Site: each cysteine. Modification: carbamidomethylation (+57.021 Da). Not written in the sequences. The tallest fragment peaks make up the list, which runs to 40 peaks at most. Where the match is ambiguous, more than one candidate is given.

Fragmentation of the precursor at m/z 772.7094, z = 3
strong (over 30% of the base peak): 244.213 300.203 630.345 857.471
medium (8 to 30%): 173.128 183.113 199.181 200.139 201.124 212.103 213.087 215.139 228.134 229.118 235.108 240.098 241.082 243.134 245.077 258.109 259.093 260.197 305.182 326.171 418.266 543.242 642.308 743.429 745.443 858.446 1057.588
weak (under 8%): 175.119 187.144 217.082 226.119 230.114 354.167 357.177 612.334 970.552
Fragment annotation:
630.345	y(6)
857.471	y(8)
201.124	y(4)-NH3++
418.266	y(4)
305.182	y(3)
743.429	y(7)
543.242	b(5)
642.308	b(6)
1057.588	y(10)
326.171	int IPD
612.334	y(6)-H2O
970.552	y(9)
357.177	int VEQ
First choice: GVEQEVEETEESLNIPDIGTK
Match probability: 90%
Molecular formula: C97H158N24O41
Calculated mass: 2315.1016 Da
Precursor mass error: +2.0 ppm
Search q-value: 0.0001
From protein: Protein phosphatase, putative (EHI_197120, C4LVC9)
Location: 233-253
Taxon: Entamoeba histolytica
Neutral mass: 2315.106 Da

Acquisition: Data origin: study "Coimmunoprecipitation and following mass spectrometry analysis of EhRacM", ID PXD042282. Sample origin: Entamoeba histolytica HM-1:IMSS. Recorded for this sample: strain: HM-1:IMSS; material: trophozoites; genotype: empty vector (pEhEx-HA mock); treatment: DSP crosslinking; medium: BIS medium; extract: anti-HA co-immunoprecipitation eluate. Digest: trypsin. Tandem mass spectra were obtained on Orbitrap Fusion Lumos.